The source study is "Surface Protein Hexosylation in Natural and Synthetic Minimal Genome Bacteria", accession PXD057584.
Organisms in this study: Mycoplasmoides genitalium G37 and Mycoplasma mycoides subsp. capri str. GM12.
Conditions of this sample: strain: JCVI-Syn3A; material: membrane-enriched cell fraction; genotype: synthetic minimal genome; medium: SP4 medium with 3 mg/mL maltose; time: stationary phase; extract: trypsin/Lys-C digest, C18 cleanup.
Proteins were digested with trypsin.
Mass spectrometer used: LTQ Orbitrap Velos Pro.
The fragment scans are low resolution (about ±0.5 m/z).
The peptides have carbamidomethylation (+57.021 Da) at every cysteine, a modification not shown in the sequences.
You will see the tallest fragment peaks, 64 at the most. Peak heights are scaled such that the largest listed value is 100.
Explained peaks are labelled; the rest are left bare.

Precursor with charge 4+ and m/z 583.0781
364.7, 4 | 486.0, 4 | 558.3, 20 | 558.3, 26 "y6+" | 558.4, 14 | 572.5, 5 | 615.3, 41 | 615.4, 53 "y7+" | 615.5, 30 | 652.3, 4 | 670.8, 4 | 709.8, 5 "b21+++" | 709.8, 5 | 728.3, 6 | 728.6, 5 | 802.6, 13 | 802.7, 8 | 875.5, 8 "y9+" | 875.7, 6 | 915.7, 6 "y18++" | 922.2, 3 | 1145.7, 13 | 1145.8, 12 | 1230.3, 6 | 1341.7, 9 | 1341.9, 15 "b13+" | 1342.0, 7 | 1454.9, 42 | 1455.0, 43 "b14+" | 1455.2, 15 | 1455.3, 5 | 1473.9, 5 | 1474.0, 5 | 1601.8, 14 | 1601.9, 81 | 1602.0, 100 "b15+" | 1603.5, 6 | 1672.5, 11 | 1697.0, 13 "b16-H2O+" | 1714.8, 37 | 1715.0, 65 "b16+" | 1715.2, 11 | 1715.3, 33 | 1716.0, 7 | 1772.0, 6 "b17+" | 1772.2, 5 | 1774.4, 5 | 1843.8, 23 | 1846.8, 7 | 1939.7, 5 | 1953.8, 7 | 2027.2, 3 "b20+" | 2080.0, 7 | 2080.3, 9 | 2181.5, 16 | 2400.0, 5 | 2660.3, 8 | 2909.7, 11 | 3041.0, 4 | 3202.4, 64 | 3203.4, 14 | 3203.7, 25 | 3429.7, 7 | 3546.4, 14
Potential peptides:
  SGIKNPDKPIGSFLFLGPTGVGK [strong]
Elemental formula: C108H173N27O30
Theoretical neutral mass: 2328.2842 Da
Error: -0.4 ppm
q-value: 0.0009
Protein: IstB-like ATP binding family protein (TS59_0675, A0AAE2JTN0)
Location: 441-463
Stretches of unproven order: S1-N5, P6-F13, P18-G20, G22-K23